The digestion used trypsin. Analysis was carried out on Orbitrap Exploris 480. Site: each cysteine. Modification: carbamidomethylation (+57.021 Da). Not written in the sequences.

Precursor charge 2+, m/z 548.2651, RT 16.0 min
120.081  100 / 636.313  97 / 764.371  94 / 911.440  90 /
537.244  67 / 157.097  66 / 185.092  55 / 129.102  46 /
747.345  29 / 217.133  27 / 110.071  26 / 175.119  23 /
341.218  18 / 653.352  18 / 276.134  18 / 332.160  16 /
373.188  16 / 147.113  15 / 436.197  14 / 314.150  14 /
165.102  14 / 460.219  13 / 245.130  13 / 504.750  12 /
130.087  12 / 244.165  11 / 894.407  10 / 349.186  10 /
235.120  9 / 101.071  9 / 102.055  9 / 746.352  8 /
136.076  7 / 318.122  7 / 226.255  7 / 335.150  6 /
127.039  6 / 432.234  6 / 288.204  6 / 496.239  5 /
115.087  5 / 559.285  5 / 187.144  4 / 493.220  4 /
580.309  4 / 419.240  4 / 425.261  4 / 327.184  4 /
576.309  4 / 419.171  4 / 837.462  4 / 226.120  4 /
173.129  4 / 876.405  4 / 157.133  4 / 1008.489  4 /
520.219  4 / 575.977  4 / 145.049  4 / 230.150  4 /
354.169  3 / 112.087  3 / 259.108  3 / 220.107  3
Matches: {"SPFQVTTCR": 0.99}
Mods: only the fixed ones
Monoisotopic mass: 1094.5179 Da
Mass error: -2.0 ppm
Bond coverage: 8 of 8
Peaks accounted for:
* 101.071 = imm(Q)
* 112.087 = imm(R-NH3)
* 120.081 = imm(F)
* 157.097 = a2
* 175.119 = y1
* 185.092 = b2
* 217.133 = int. PF-CO
* 245.130 = int. PF
* 276.134 = int. FQ
* 314.150 = b3-H2O
* 318.122 = y2-NH3
* 332.160 = b3
* 335.150 = y2
* 373.188 = int. PFQ
* 419.171 = y3-NH3
* 436.197 = y3
* 460.219 = b4
* 496.239 = y8-NH3++
* 504.750 = y8++
* 520.219 = y4-NH3
* 537.244 = y4
* 559.285 = b5
* 636.313 = y5
* 747.345 = y6-NH3
* 764.371 = y6
* 894.407 = y7-NH3
* 911.440 = y7
* 1008.489 = y8